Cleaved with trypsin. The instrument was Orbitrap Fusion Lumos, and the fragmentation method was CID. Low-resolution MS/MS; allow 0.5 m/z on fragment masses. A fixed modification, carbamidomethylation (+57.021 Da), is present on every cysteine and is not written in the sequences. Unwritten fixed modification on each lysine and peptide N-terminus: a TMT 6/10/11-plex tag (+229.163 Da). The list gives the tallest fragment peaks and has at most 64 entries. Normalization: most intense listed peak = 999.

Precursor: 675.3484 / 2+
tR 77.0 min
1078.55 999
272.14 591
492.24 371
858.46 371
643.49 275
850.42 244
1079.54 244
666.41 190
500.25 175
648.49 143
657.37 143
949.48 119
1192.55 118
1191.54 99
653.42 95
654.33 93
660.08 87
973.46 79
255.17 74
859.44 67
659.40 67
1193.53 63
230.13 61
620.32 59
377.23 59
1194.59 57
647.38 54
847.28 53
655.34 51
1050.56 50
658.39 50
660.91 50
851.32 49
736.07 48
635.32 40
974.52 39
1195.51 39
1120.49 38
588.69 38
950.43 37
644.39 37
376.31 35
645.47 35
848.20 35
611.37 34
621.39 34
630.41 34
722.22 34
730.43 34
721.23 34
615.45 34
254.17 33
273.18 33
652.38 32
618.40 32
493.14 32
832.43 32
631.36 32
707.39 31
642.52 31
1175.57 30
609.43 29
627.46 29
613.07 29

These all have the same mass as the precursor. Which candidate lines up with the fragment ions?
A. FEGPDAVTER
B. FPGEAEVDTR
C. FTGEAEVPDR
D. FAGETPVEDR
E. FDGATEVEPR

The peptide is FDGATEVEPR (E). The b and y ions that match come to 4 for A, 4 for B, 4 for C, 5 for D and 13 for E.

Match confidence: confident, 99%
Peaks accounted for: y2 272.14, y4 500.25, y6 730.43, y8 858.46, y9 973.46, b1 377.23, b2 492.24, b4 620.32, b6 850.42, b7 949.48, b8 1078.55, b9 1175.57, y2-H2O 254.17, y2-NH3 255.17, y5-H2O 611.37, b6-H2O 832.43, a8 1050.56, parent-H2O^2 666.41, b2 iso1 493.14, b6 iso1 851.32, y8 iso1 859.44, b7 iso1 950.43, y9 iso1 974.52, b8 iso1 1079.54